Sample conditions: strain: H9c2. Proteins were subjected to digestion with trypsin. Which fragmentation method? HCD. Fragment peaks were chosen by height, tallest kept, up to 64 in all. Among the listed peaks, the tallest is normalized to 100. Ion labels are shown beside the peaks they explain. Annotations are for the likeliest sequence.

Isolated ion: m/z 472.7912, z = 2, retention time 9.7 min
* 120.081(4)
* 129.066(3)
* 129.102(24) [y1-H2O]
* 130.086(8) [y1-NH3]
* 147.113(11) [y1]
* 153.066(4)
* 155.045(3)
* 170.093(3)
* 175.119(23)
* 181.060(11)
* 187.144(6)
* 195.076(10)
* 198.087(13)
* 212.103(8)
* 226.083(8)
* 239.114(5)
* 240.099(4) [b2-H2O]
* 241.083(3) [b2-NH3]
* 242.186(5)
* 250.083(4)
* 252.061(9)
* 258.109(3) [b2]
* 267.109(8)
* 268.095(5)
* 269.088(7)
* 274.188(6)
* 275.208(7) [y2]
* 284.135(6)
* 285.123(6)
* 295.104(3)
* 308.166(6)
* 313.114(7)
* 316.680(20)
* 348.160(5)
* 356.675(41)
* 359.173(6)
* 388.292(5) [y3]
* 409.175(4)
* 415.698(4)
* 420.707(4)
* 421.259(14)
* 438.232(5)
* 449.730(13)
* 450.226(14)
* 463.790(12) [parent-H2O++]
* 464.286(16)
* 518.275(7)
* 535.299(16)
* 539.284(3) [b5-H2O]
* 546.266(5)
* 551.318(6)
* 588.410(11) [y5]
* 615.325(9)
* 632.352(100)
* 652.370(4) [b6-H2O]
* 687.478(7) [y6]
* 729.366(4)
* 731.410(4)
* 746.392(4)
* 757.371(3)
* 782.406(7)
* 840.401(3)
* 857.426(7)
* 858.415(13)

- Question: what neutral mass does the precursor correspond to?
  Computed: 943.568 Da. Method: (m/z − 1.00728) × 2.

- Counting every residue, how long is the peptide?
  8 residues long.

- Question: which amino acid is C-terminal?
  Lysine, K.

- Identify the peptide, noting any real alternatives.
  QEVSILKK - near certain

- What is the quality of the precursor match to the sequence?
  -2.5 ppm, based on a calculated m/z of 472.7924.

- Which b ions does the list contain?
  b2.